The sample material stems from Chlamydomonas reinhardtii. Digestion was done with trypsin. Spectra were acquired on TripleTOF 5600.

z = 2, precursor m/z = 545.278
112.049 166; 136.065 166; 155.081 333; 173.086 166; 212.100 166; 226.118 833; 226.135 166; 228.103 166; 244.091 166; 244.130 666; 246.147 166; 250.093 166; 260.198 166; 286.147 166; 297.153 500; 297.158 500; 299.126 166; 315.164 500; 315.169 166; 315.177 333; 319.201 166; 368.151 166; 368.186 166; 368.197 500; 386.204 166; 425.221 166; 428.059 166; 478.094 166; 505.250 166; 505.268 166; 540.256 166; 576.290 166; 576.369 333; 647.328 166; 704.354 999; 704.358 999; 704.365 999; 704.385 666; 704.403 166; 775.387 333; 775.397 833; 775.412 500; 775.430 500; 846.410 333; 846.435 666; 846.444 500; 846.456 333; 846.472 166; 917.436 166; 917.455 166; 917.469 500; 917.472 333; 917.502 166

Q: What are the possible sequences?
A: ATAAAGAADATAK (99%)

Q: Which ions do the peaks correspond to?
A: y(8) 704.358; b(3)-H2O 226.118; y(9) 775.397; b(3) 244.130; y(10) 846.435; b(4)-H2O 297.158; b(4) 315.164; b(5)-H2O 368.197; y(11) 917.469; b(2)-H2O 155.081; internal-TAAA 315.169; y(3) 319.201; b(5) 386.204; b(6)-H2O 425.221; y(5) 505.268; y(6) 576.290; y(7) 647.328

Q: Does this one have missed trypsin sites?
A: Count: 0.